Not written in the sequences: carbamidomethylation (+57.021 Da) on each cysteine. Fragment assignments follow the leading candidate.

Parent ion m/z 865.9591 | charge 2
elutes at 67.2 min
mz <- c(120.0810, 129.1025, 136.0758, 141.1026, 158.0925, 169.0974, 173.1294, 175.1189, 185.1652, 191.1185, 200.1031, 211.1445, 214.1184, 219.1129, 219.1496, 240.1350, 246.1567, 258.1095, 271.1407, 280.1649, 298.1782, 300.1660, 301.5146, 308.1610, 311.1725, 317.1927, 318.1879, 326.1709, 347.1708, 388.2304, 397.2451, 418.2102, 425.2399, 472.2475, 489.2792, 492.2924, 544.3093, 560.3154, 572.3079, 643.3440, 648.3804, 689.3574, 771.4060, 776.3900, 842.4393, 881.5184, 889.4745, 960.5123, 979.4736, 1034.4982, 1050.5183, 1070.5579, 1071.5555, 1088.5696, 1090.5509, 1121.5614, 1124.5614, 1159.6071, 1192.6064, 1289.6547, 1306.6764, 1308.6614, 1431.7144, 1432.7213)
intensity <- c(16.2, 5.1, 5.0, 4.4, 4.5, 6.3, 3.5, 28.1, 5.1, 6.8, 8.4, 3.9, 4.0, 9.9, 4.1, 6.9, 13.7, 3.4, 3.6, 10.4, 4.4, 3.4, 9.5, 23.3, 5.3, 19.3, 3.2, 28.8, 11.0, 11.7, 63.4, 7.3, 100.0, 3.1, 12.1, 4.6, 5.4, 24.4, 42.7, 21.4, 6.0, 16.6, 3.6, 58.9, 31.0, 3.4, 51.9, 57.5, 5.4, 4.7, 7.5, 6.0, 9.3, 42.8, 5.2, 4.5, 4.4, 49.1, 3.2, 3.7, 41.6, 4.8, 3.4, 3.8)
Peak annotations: 175.1189 [y1+], 246.1567 [y2+], 317.1927 [y3+], 388.2304 [y4+], 489.2792 [y5+], 560.3154 [y6+], 689.3574 [y7+], 776.3900 [y8+], 889.4745 [y9+], 960.5123 [y10+], 1088.5696 [y11+], 1159.6071 [y12+], 1306.6764 [y13+], 326.1709 [b3+], 425.2399 [b4+], 572.3079 [b5+], 643.3440 [b6+], 771.4060 [b7+], 842.4393 [b8+], 158.0925 [y1-NH3+], 300.1660 [y3-NH3+], 472.2475 [y5-NH3+], 1070.5579 [y11-H2O+], 1289.6547 [y13-NH3+], 308.1610 [b3-H2O+], 298.1782 [a3+], 397.2451 [a4+], 544.3093 [a5+], 191.1185 [int(FA-CO)], 200.1031 [int(AQ)], 214.1184 [int(AAA)], 219.1129 [int(FA)], 271.1407 [int(AQA)], 347.1708 [int(FAQ)], 418.2102 [int(FAQA)], 120.0810 [Imm-F]
Putative peptide: [Gln->pyro-Glu]-QTLVFAQALSEATAAAR
Probability correct: 99%
Modifications: cyclisation to pyroglutamate on the N-terminus | Molecular formula: C76H123N21O25 | Precursor error: +2.2 ppm | Share of listed intensity explained: 85% | Precursor neutral mass: 1729.904 Da | Order not fixed by the main ion series: Q1-L3
Likely interfering peptide: LLVNLGALQELPAAAAADSEGVGLFR (3+), giving 492.2924 [y4+], 648.3804 [y6+], 1050.5183 [y10+], 1121.5614 [y11+], 1431.7144 [y15+]

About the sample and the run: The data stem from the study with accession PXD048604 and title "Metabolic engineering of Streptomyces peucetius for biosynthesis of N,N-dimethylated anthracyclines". Sample: Streptomyces peucetius subsp. caesius. Cleavage enzyme: trypsin. Instrument used: Q Exactive HF. Fragmentation used: HCD.